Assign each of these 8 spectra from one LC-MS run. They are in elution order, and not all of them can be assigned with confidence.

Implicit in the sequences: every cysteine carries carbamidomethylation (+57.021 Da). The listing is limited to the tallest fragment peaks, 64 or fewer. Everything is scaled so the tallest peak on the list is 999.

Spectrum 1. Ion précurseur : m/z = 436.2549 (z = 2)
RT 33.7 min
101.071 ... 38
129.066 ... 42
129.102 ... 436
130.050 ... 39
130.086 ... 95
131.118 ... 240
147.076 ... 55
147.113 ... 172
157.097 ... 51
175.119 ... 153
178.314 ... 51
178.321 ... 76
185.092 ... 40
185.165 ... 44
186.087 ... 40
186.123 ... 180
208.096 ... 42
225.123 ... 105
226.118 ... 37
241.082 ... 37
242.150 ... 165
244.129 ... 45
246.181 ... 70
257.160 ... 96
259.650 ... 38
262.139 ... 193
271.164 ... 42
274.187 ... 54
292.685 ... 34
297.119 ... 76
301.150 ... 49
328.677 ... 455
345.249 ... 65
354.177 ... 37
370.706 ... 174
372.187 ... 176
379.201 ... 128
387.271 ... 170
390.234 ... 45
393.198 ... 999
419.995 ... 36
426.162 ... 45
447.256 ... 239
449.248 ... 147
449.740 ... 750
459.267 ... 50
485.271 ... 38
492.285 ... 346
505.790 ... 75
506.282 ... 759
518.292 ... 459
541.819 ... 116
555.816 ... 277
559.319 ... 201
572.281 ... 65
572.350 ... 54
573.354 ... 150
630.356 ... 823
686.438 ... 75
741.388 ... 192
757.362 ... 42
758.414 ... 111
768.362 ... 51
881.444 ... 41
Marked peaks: y6 (630.356), y5 (559.319), y7-NH3 (741.388), y7-H2O++ (370.706), y3 (387.271), b2 (242.150), y1 (175.119), y7 (758.414), b2-NH3 (225.123), y2-NH3 (257.160), y2 (274.187), immonium Q (101.071), y4-NH3 (485.271)
Best candidate: LQAGDIVR, probability 0.95
Molecular formula: C37H66N12O12
Monoisotopic mass: 870.4923 Da
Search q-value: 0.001

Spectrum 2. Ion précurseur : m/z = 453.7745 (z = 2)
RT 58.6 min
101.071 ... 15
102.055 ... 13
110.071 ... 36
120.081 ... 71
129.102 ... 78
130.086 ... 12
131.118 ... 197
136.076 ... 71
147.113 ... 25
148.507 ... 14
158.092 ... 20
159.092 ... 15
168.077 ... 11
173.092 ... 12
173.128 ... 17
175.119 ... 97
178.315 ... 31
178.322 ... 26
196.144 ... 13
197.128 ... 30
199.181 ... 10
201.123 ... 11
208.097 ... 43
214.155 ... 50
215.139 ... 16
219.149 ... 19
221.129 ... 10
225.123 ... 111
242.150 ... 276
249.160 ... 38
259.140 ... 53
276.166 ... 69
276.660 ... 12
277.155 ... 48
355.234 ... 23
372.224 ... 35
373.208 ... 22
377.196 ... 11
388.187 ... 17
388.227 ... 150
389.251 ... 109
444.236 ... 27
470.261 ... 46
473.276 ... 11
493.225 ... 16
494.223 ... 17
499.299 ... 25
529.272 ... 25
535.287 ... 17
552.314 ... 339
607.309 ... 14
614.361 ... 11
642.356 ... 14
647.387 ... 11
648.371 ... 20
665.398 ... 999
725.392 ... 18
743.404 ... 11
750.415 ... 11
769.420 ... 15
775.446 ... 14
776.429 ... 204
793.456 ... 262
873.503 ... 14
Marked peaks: y5 (665.398), y4 (552.314), b2 (242.150), y6 (793.456), y6-NH3 (776.429), y6-H2O++ (388.227), b2-NH3 (225.123), y3 (389.251), y1 (175.119), immonium Y (136.076), y2 (276.166), y2-NH3 (259.140), a2 (214.155), int. LY (277.155), int. LY-CO (249.160), y3-NH3 (372.224), int. LT-H2O (197.128), b3 (355.234), y1-NH3 (158.092), y5-NH3 (648.371), y4-NH3 (535.287), int. LT (215.139), immonium Q (101.071), y6-H2O (775.446), y4++ (276.660), y5-H2O (647.387)
Best candidate: IQLYLTR, probability 0.50; IQLYITR, probability 0.50

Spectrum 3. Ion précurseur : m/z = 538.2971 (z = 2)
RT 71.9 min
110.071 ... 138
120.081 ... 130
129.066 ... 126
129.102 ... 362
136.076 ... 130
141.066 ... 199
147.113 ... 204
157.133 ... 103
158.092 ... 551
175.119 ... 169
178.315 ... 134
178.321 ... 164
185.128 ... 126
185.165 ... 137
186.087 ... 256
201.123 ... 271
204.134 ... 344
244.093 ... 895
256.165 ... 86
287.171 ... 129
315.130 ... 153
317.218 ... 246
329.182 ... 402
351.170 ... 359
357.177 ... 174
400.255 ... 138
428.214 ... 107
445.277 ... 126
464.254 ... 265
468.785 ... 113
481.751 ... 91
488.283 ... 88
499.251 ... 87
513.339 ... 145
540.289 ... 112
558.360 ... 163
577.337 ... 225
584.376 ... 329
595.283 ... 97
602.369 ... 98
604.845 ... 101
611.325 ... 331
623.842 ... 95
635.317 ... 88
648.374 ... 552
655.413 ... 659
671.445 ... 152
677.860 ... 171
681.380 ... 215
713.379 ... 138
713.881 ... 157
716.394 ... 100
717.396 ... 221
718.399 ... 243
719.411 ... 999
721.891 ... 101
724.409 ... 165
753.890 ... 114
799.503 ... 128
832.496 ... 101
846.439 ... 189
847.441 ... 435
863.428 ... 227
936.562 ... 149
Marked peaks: y7 (719.411), b3 (244.093), y7-CH4SO (655.413), y6 (648.374), a4 (329.182), y1-H2O (129.102), y3 (351.170), y6-CH4SO (584.376), y4 (464.254), y5 (577.337), y1 (147.113), b4 (357.177), y5-CH4SO (513.339), y4-CH4SO (400.255), y3-CH4SO (287.171), b2 (129.066), b5 (428.214), y8 (832.496), b6 (499.251), int. IAA (256.165)
Best candidate: AGDIAALIGM[Oxidation]K, probability 0.99
Molecular formula: C46H82N12O15S
Monoisotopic mass: 1074.5743 Da
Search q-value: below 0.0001

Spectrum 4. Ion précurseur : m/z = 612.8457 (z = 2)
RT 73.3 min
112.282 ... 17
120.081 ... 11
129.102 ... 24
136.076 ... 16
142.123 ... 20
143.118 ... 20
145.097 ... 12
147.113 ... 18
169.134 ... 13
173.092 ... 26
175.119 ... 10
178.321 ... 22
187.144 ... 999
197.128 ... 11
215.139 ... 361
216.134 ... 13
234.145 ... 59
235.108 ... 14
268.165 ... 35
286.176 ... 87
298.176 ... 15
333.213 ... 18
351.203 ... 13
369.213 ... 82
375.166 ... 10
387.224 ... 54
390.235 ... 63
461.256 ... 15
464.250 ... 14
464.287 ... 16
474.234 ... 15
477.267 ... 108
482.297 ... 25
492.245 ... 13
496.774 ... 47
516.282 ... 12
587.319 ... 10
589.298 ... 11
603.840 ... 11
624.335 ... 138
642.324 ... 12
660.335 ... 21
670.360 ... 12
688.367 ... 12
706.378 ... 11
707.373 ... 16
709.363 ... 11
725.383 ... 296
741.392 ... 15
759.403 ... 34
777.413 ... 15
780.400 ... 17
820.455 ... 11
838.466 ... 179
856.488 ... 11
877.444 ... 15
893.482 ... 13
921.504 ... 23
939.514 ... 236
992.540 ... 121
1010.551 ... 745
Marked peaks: a2 (187.144), y10 (1010.551), b2 (215.139), y7 (725.383), y9 (939.514), y8 (838.466), y6 (624.335), y10-H2O (992.540), y5 (477.267), b3 (286.176), b4-H2O (369.213), y4 (390.235), y2 (234.145), b4 (387.224), y10-H2O++ (496.774), b3-H2O (268.165), int. AT (173.092), b5-H2O (482.297), y1-H2O (129.102), y9-H2O (921.504), y3 (333.213), y1 (147.113), y7-H2O (707.373), y9-H2O++ (461.256), int. FS (235.108), y2-H2O (216.134), int. AT-CO (145.097), b2-H2O (197.128), immonium F (120.081), precursor-H2O++ (603.840), y8-H2O (820.455)
Best candidate: TIATLTFSGVSK, probability 0.99
Molecular formula: C55H93N13O18
Monoisotopic mass: 1223.6762 Da
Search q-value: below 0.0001

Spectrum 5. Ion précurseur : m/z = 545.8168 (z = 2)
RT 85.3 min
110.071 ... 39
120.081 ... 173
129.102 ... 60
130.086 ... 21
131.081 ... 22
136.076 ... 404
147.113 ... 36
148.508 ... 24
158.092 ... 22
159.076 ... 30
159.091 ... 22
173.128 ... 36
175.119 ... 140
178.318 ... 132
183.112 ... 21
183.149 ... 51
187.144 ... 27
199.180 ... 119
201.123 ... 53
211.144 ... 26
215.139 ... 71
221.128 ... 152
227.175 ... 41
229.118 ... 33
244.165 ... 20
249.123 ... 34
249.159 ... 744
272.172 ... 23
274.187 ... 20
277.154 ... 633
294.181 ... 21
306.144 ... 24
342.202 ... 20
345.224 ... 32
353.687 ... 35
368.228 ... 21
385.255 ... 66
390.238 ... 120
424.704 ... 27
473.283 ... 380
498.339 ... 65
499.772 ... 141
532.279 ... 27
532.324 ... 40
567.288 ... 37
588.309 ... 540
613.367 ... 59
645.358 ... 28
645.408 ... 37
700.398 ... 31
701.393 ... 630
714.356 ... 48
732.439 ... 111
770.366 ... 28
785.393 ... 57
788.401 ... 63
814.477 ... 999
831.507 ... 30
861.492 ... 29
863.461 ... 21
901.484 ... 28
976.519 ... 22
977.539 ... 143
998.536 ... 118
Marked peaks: y8 (814.477), a2 (249.159), b2 (277.154), y7 (701.393), y6 (588.309), immonium Y (136.076), y5 (473.283), y9 (977.539), y1 (175.119), b3 (390.238), int. LI-CO (199.180), int. ID-CO (201.123), int. LI (227.175), int. ID (229.118), y3 (345.224), y1-NH3 (158.092), int. LID (342.202)
Best candidate: LYLIDGAGIR, probability 0.99
Molecular formula: C50H83N13O14
Monoisotopic mass: 1089.6182 Da
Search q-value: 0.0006

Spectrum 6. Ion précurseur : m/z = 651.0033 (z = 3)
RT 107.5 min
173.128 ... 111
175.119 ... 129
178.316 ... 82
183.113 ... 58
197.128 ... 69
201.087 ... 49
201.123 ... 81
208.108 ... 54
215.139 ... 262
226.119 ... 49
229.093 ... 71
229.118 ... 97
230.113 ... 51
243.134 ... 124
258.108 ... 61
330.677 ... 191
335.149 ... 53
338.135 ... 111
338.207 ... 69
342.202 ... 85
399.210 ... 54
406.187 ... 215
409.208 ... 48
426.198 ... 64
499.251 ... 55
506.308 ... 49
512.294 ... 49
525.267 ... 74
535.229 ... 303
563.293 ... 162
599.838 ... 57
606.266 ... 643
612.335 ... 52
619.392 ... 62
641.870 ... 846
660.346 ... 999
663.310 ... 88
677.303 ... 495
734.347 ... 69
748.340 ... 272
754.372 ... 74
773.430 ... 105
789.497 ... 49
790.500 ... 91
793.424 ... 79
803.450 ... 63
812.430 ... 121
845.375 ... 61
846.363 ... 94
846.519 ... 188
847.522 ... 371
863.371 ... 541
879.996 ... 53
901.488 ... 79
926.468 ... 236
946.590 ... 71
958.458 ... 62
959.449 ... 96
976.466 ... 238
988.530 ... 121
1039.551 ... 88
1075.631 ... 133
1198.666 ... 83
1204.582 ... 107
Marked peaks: y5 (660.346), y5++ (330.677), y4 (563.293), y1 (175.119), a2 (173.128), y6 (773.430), b2 (201.123), y7 (901.488), b2-H2O (183.113), b5-H2O (499.251), b6-H2O (612.335)
Best candidate: SLNTTISGFEQLPPQYR, probability 0.90
Molecular formula: C87H135N23O28
Monoisotopic mass: 1949.9847 Da
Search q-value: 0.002
Probably mixed in: LGSNYQAELLDAAAEACR (3+, m/z 651.31): y2 (335.149), y3 (406.187), y4 (535.229), y5 (606.266), b6 (663.310), y6 (677.303), b7 (734.347), y7 (748.340), y8 (863.371), b11 (1204.582)

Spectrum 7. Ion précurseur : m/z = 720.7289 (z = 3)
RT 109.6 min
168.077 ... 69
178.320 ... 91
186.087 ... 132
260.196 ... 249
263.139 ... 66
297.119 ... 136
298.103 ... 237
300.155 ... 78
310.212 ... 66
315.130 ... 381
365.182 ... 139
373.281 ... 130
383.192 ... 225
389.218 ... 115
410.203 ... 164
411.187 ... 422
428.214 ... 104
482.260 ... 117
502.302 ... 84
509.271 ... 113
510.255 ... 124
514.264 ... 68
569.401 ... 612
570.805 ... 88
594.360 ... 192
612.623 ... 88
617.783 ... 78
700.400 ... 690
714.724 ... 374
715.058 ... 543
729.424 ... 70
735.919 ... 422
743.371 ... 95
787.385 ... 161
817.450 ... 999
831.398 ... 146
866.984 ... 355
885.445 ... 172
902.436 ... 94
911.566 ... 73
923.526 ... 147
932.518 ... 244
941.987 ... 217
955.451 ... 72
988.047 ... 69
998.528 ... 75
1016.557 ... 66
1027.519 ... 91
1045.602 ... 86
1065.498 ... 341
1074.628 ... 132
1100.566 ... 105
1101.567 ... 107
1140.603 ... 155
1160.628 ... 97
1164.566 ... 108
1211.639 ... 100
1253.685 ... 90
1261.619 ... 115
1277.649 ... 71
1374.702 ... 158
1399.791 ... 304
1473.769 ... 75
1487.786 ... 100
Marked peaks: y14++ (817.450), y12++ (700.400), y5 (569.401), precursor-NH3+++ (715.058), b4-NH3 (411.187), y13++ (735.919), b3 (315.130), precursor-H2O+++ (714.724), y15++ (866.984), y12 (1399.791), y2 (260.196), b3-NH3 (298.103), b17-H2O++ (941.987), y10++ (594.360), b16-H2O++ (885.445), b4-H2O (410.203), b14-H2O++ (787.385), y16++ (923.526), b3-H2O (297.119), b2 (186.087), y9 (1074.628), y3 (373.281), b5-NH3 (510.255), b5-H2O (509.271), b4 (428.214), b7-H2O (743.371), int. GEL (300.155), b18-H2O++ (998.528), y8 (911.566), b9-H2O (955.451), y17++ (988.047), b2-H2O (168.077), int. VY (263.139), y18++ (1016.557), int. PVL (310.212)
Best candidate: QGELVYAPDIYARDPVLIK, probability 0.99
Molecular formula: C100H158N24O29
Monoisotopic mass: 2159.1627 Da
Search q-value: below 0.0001

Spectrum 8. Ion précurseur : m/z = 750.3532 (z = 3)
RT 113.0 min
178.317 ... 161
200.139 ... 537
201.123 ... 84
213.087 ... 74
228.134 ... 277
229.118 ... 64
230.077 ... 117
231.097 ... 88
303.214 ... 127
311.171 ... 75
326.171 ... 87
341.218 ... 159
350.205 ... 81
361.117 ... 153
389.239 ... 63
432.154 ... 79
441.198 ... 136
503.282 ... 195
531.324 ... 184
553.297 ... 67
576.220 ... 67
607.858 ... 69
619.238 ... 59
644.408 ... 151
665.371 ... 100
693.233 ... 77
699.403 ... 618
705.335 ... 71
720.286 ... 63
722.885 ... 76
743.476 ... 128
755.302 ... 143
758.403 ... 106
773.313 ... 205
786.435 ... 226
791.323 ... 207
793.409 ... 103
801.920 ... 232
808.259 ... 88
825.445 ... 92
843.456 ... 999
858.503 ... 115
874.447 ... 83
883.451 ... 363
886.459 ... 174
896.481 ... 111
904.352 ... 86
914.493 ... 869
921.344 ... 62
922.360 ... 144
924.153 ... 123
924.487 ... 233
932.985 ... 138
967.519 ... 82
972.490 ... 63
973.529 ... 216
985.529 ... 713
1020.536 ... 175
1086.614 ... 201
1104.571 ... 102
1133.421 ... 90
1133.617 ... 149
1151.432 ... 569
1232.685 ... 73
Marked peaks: y8 (843.456), y9 (914.493), y10 (985.529), y6 (699.403), b10 (1151.432), int. NL-CO (200.139), int. NL (228.134), y7 (786.435), b7 (791.323), b7-H2O (773.313), y4 (503.282), int. MND (361.117), b8 (922.360), b4-H2O (441.198), int. ND (230.077), y9-H2O (896.481), y8-H2O (825.445), b10-H2O (1133.421), b2 (231.097), b3-H2O (326.171), b8-H2O (904.352), int. LD-CO (201.123), y10-H2O (967.519), y6++ (350.205), int. AMND (432.154), int. PVN (311.171), b2-H2O (213.087), int. PVNLE (553.297), int. LD (229.118), b6 (720.286), y3 (389.239), b5 (619.238)
Best candidate: ETLDCTAMNDLAAGSPVNLEK, probability 0.99
Molecular formula: C92H153N25O36S2
Monoisotopic mass: 2248.0351 Da
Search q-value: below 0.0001

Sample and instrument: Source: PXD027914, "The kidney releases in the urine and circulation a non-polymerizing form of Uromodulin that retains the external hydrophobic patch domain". Conditions of this sample: organism: Homo sapiens; method: Orbitrap Fusion Lumos, trypsin digest, EThcD. Proteins were subjected to digestion with trypsin. Ions fragmented via HCD.